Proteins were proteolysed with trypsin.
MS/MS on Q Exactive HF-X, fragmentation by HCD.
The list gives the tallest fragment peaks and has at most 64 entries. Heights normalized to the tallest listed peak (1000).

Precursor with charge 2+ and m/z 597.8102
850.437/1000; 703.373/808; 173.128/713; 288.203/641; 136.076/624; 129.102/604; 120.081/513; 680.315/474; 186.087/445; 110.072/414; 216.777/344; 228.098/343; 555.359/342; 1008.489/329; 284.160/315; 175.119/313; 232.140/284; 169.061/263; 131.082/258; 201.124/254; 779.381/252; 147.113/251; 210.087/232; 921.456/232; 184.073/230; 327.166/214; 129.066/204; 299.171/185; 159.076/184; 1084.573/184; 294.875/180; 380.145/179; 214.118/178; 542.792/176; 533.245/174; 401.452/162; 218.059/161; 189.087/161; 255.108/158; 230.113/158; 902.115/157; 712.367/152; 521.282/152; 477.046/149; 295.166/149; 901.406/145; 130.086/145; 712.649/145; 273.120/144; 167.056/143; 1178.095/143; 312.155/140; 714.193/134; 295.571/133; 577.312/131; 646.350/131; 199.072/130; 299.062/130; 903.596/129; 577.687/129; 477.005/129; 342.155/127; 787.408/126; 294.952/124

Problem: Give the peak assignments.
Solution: 175.119 y1, 288.203 y2, 646.350 y6, 703.373 y7, 850.437 y8, 159.076 b2, 228.098 b3-H2O, 327.166 b4-H2O, 131.082 a2, 230.113 internal GAT, 120.081 imm F

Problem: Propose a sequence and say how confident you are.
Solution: GTSVFGATADLR (confidence 0.99)

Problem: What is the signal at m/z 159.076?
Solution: The peak at m/z 159.076 belongs to b2, i.e. the first 2 residues (GT), charge 1+.

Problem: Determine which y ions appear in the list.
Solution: y1, y2, y6, y7 and y8.

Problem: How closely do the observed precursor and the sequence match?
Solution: m/z (calc) = 597.8093; error = +1.5 ppm.

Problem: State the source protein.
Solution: N-methyltransferase (A0A0F7SXW7), residues 158 to 169.